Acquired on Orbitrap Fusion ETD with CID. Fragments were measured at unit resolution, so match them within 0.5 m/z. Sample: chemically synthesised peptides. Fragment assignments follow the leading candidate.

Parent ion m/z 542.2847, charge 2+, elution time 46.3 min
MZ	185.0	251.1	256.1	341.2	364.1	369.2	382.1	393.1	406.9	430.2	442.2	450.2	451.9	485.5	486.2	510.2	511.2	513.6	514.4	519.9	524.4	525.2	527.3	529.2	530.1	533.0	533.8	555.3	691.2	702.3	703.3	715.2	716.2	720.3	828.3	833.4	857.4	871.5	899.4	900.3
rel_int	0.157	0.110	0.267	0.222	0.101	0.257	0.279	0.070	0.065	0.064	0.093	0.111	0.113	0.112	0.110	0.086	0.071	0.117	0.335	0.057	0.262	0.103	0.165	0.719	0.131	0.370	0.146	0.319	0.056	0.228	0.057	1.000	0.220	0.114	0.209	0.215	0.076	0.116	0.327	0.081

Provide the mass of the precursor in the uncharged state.
That works out to 1082.555 Da: (m/z − 1.00728) × 2.

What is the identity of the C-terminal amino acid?
Residue: histidine (H).

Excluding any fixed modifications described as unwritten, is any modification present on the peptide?
No modification to report.

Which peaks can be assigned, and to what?
715.2 y5, 529.2 y4, 533.0 p-H2O 2+, 899.4 y7, 555.3 b5, 382.1 y3, 256.1 b3, 369.2 b4, 702.3 b6, 341.2 a4, 716.2 y5 13C, 828.3 y6, 527.3 a5, 185.0 b2, 530.1 y4 13C, 450.2 y7 2+, 486.2 y8 2+, 364.1 y3-H2O, 900.3 y7 13C, 703.3 b6 13C

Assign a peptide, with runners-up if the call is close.
  LAALWFPEH (99%)

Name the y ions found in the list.
y3, y4, y5, y6, y7 and y8.

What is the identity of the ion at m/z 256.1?
m/z 256.1 = b3; the first 3 residues (LAA), charge 1+.

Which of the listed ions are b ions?
b2, b3, b4, b5 and b6.